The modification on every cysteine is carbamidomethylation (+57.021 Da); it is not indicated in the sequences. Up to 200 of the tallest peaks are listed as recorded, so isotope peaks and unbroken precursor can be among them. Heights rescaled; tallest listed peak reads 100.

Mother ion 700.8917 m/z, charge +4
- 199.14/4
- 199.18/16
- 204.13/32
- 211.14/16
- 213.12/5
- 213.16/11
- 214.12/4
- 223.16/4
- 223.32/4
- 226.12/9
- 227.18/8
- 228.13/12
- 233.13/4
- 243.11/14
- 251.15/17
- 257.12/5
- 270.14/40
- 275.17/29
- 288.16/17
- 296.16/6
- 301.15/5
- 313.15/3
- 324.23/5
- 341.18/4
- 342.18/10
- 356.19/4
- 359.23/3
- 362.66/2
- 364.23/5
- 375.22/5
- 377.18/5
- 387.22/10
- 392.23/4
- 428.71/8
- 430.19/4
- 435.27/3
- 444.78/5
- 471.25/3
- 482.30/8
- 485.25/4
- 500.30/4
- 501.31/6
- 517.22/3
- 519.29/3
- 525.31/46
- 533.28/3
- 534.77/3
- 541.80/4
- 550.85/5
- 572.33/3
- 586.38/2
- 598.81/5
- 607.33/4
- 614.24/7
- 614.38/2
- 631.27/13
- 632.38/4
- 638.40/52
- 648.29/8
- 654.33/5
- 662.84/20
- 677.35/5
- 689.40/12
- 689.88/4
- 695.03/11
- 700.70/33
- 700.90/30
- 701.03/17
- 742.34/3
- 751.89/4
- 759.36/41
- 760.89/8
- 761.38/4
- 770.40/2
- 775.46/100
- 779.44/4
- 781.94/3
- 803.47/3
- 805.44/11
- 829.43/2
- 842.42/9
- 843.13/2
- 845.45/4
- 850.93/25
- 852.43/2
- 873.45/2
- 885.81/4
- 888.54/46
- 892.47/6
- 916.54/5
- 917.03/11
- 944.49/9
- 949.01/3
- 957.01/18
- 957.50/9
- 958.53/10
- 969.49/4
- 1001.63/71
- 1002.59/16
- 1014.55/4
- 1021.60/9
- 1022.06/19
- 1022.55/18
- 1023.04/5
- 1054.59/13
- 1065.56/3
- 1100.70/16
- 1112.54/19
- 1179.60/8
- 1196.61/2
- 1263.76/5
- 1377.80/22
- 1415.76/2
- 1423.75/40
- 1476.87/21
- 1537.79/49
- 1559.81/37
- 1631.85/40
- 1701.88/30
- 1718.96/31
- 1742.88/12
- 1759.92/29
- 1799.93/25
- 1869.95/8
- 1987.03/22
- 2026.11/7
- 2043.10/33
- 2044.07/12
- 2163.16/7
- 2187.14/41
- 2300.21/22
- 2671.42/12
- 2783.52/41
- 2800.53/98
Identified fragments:
204.13 y2 +GK
275.17 y3 +A
525.31 y5 +HL
638.40 y6 +L
775.46 y7 +H
888.54 y8 +L
444.78 y8++
1001.63 y9 +L
501.31 y9++
1100.70 y10 +V
550.85 y10++
1263.76 y11 +Y
632.38 y11++
1377.80 y12 +N
689.40 y12++
1476.87 y13 +V
1718.96 y15 +NQ
916.54 y16++ +L
1021.60 y18++ +PL
301.15 b3 +KGD
430.19 b4 +E
517.22 b5 +S
631.27 b6 +N
759.36 b7 +K
428.71 b8++ +P
969.49 b9 +L
485.25 b9++
541.80 b10++ +L
1196.61 b11 +N
598.81 b11++
662.84 b12++ +Q
1423.75 b13 +V
1537.79 b14 +N
850.93 b15++ +Y
1799.93 b16 +V
957.01 b17++ +L
2026.11 b18 +L
2163.16 b19 +H
614.24 b6-NH3
742.34 b7-NH3
1065.56 b10-NH3
533.28 b10-NH3++
1179.60 b11-NH3
654.33 b12-NH3++
760.89 b14-NH3++
842.42 b15-NH3++
2800.53 precursor
199.18 internal LL-CO
211.14 internal PL
213.16 internal VL
214.12 internal VN
223.16 internal LH-CO
227.18 internal LL
228.13 internal LN
243.11 internal NQ
251.15 internal LH
324.23 internal PLL
342.18 internal NQV
356.19 internal LNQ
364.23 internal LLH
377.18 internal VNY
435.27 internal LHLA
Interpretation: KGDESNKPLLNQVNYVLLHLHLAGK - confident
Molecular formula: C126H206N36O36 | Calculated monoisotopic mass: 2799.5395 Da | Backbone bonds with an ion: 20 of 24 | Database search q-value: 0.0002 | From protein: Uncharacterized protein (NVIE_022490, A0A060HMY1) | Species: Nitrososphaera viennensis | Neutral mass: 2799.538 Da | Residues whose order the peaks leave open: K1-D3, H21-L22, G24-K25

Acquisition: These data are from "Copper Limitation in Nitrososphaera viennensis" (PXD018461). The sample under study is from Nitrososphaera viennensis EN76. Sample details: strain: EN76; material: cells; treatment: copper limitation (TETA chelator); time: 13 days; extract: TRIzol protein extract. The protease here was trypsin. Which instrument? Q Exactive Plus. These are deconvoluted peaks, so an ion of higher charge, the precursor included, can appear at its 1+ m/z.